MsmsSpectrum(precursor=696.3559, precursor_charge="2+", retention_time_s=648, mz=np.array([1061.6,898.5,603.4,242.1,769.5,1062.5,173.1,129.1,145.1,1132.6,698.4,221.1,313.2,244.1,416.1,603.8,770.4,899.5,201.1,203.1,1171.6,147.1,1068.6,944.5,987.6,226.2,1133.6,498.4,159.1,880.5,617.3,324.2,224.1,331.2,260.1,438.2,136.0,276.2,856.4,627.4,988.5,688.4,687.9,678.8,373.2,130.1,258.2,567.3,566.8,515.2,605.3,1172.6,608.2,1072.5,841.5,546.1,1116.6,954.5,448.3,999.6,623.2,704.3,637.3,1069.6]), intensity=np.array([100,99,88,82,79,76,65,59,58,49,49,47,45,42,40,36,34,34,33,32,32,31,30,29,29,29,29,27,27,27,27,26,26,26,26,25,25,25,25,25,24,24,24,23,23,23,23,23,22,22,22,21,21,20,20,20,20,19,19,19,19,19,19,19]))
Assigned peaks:
221.1  y2
448.3  y4
173.1  b2
244.1  b3
373.2  b4
944.5  b9
1072.5  b10
1171.6  b11
226.2  b3-18
145.1  a2
1172.6  b11+i
Best match: TAAETNQLDKVTT 99%
Monoisotopic mass: 1390.6940 Da
Precursor error: +2.3 ppm
Matched intensity: 18%
Species: Nitrosopumilus maritimus
Neutral mass: 1390.697 Da
Order not shown by the fragments: T1-A2, T5-D9

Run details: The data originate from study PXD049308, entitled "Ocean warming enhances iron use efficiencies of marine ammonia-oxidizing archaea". The origin of the sample is Nitrosopumilus maritimus SCM1. Recorded for this sample: strain: SCM1; material: whole cells; medium: trace metal clean medium with 1 mM ammonia. Protease used: trypsin. Spectra from Orbitrap Fusion. Fragment tolerance: 0.5 m/z.